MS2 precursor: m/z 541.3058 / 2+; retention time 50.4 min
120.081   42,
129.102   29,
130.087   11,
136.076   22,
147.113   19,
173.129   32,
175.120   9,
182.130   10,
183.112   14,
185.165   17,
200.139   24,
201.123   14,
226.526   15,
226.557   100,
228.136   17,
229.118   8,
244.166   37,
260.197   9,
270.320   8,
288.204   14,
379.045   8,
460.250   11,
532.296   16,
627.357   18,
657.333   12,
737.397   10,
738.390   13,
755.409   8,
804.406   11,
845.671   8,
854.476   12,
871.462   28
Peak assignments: F immonium 120.081, y1-H2O 129.102, y1-NH3 130.087, Y immonium 136.076, y1 147.113, a2 200.139, b2 228.136, y2 260.197, p-H2O^2 532.296, b6-H2O 657.333, y6 755.409, b7-H2O 804.406, y7 854.476
Putative peptide: QVVQGYFLK
Conf.: 0.99
Modified residues: none | Chemical formula: C52H80N12O13 | Theoretical neutral mass: 1080.5968 Da | Error: +0.2 ppm | Matched intensity: 38% | Bond coverage: 4 of 8 | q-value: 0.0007 | Precursor neutral mass: 1080.597 Da | Order not shown by the fragments: Q1-V2, Q4-F7

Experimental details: Sample origin: Fomitopsis pinicola. Digestion protease: trypsin. Instrument for these spectra: Orbitrap Exploris 480.